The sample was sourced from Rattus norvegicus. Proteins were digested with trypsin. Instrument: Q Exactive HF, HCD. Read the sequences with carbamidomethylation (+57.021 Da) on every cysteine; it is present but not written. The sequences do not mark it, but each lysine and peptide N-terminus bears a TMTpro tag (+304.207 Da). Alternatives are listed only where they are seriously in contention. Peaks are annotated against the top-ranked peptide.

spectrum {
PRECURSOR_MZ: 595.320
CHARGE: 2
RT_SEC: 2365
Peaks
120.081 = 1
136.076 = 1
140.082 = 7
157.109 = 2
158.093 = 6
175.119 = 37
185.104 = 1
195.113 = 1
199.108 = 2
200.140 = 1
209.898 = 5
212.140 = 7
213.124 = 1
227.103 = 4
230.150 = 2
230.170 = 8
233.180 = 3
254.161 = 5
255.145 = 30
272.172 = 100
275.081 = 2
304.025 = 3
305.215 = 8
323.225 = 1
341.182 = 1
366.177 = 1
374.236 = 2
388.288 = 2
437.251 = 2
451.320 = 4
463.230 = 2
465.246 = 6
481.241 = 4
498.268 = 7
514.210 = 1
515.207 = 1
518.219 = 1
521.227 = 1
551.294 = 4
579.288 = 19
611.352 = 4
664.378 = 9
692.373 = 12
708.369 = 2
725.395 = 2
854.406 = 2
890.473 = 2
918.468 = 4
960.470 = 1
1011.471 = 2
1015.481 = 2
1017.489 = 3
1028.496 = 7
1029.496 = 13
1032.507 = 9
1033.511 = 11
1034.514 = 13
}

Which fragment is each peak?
[(157.109, "y1-18"), (158.093, "y1-17"), (175.119, "y1"), (199.108, "internal-PE-28"), (227.103, "internal-PE"), (254.161, "y2-18"), (255.145, "y2-17"), (272.172, "y2"), (305.215, "intact tag"), (437.251, "a1"), (465.246, "b1"), (481.241, "y4-17"), (498.268, "y4"), (551.294, "a2"), (579.288, "b2"), (611.352, "y5"), (664.378, "a3"), (692.373, "b3"), (708.369, "y6-17"), (725.395, "y6"), (890.473, "a5"), (918.468, "b5")]

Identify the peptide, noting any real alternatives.
CNLPEPR
Confidence: probable
Alternatives: none close